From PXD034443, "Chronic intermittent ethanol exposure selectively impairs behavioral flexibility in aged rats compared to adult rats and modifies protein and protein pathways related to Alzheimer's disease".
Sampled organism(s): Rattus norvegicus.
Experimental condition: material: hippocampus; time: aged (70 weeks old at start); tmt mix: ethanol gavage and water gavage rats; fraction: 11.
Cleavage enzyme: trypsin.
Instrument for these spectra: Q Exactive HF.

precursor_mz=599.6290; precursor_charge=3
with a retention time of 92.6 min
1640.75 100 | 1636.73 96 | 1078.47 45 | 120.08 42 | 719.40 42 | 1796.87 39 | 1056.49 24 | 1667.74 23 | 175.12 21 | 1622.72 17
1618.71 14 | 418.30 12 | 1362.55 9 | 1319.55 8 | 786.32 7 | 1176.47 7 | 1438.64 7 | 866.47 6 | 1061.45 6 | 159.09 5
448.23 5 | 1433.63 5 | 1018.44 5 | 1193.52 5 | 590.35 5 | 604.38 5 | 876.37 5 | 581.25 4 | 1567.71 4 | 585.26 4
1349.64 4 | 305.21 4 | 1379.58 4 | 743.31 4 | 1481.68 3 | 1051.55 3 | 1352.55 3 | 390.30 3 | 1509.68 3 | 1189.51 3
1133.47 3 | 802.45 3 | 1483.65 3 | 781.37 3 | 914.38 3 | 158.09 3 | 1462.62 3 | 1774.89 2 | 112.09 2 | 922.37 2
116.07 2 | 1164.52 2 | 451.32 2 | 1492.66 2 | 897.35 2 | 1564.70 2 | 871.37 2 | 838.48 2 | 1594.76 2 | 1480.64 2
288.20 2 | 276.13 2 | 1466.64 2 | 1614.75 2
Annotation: Imm-R-NH3 (112.09); Imm-F (120.08); y1-NH3 (158.09); Imm-W (159.09); y1 (175.12); y2 (288.20); tag ion (305.21); a1 (390.30); b1 (418.30); y3 (448.23); y4-H2O (581.25); b2 (604.38); b3 (719.40); y6-NH3 (786.32); a4 (838.48); b4 (866.47); y7-NH3 (914.38); b6 (1051.55); y8-NH3 (1061.45); y8 (1078.47); y9-NH3 (1176.47); b8 (1349.64); y10-NH3 (1362.55); y10 (1379.58); a9 (1481.68); b9-NH3 (1492.66); b9 (1509.68); precursor (1796.87)
Possible sequences: {"(tmtpro)-LWDFQGFEC(cam)IR plus a sodium ion in place of a proton (+21.982 Da), site not determined": 0.90}
Protein match: Platelet-activating factor acetylhydrolase IB subunit alpha (Pafah1b1, P63004)
Protein positions: 176-186
Protein's organism: Rattus norvegicus
Observed mass: 1795.865 Da